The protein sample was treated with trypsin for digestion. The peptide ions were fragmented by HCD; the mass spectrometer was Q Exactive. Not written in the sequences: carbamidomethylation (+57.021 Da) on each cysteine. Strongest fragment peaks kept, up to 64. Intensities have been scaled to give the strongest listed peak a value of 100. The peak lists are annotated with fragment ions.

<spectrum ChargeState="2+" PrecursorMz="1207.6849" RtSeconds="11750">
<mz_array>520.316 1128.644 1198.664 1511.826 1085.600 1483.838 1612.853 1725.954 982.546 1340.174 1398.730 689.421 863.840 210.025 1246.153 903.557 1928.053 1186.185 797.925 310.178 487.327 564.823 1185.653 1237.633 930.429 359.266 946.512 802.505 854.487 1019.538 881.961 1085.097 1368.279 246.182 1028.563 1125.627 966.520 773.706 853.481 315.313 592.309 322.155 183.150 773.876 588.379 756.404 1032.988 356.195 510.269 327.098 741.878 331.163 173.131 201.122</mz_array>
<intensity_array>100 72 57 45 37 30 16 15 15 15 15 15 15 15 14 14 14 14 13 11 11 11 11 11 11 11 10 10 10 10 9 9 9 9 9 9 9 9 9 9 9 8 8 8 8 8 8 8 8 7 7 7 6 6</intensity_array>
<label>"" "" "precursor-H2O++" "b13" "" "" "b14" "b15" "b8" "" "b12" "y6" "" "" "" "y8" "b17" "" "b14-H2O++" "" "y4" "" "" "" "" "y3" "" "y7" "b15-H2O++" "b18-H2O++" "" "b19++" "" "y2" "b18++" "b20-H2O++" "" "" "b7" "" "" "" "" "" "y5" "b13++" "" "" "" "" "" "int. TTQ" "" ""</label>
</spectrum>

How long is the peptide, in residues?
The peptide is 21 residues long.

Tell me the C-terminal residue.
That is lysine (K).

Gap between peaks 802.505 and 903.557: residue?
Between the peaks lies a gap of 101.052, matching threonine (T), for which the residue mass is 101.048.

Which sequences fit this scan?
LQELNRVESESLLTLTTQLVK (99%)

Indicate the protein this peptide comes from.
Small ribosomal subunit protein mS27 (Mrps27, Q8BK72), residues 342 to 362.

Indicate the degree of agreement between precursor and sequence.
The error is +5.2 ppm relative to the theoretical m/z of 1207.6787.

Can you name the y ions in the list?
y2, y3, y4, y5, y6, y7 and y8.

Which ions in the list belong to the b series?
b7, b8, b12, b13, b14, b15, b17, b18 and b19.